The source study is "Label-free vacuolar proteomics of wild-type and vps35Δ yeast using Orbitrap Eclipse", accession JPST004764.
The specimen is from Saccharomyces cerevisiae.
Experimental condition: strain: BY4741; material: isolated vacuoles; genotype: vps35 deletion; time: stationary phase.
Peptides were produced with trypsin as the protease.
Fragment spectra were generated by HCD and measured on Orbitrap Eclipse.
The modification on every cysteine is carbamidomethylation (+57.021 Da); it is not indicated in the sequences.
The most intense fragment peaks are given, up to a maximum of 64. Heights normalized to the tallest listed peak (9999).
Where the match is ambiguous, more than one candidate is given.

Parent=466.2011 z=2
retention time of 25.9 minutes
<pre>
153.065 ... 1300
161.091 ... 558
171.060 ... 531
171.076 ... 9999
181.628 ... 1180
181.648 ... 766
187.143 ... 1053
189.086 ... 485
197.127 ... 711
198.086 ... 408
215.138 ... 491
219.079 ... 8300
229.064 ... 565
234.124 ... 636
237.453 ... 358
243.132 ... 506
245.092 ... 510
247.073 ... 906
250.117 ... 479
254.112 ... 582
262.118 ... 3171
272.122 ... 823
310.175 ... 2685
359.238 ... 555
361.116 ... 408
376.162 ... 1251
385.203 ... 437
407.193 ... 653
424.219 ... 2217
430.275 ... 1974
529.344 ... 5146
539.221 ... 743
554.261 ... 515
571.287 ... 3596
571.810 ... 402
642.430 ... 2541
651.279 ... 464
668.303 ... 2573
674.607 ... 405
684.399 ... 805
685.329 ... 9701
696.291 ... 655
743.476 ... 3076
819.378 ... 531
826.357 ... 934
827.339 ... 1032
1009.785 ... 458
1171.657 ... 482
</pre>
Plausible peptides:
- DMNFNYK (0.95)
Error: -3.1 ppm; Matched intensity: 48%; Cleavages seen: 4 of 6; Protein match: Vacuolar protein sorting-associated protein 33 (VPS33, P20795); Neutral mass: 930.388 Da
Peaks accounted for: a2 at 219.079 | b2-H2O at 229.064 | int(NF-CO) at 234.124 | b2 at 247.073 | int(NF) at 262.118 | y2 at 310.175 | b3 at 361.116 | int(NFN) at 376.162 | y3-NH3 at 407.193 | y3 at 424.219 | int(NFNY) at 539.221 | y4-NH3 at 554.261 | y4 at 571.287 | y5-NH3 at 668.303 | y5 at 685.329
Likely also present: TSTIVALAR (2+, m/z 466.28): b2 at 189.086 | y3 at 359.238 | y4 at 430.275 | y5 at 529.344 | y6 at 642.430 | y7 at 743.476